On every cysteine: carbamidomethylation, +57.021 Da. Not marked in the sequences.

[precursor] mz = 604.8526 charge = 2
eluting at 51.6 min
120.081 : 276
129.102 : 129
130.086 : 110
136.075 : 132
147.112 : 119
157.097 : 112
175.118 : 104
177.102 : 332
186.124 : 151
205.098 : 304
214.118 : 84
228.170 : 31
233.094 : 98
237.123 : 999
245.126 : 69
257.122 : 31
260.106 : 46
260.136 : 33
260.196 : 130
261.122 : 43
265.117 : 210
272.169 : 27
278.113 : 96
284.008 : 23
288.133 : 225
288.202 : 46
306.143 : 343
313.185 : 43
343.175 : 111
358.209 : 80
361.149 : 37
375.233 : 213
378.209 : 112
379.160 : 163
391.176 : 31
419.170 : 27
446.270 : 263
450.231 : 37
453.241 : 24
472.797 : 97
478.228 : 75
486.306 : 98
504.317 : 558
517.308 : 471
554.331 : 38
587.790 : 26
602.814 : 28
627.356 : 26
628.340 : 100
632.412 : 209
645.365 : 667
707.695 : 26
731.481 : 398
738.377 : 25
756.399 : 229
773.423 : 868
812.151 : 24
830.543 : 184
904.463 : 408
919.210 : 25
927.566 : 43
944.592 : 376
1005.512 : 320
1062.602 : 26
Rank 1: TYNVVKPFLK
Estimated probability: 0.99
Competing matches: none
Mass error: -4.8 ppm
Intensity explained: 42%
Order not shown by the fragments: P7-F8
Matched peaks: 120.081 is immonium F; 129.102 is y1-18; 130.086 is y1-17; 136.075 is immonium Y; 147.112 is y1; 237.123 is a2; 260.196 is y2; 265.117 is b2; 313.185 is int(NVV); 358.209 is int(PFL); 361.149 is b3-18; 379.160 is b3; 450.231 is a4; 472.797 is y8^2+; 478.228 is b4; 486.306 is y4-18; 504.317 is y4; 554.331 is y9^2+; 632.412 is y5; 731.481 is y6; 830.543 is y7; 927.566 is y8-17; 944.592 is y8; 1062.602 is b9

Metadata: organism=Homo sapiens. Fragmentation mode: HCD.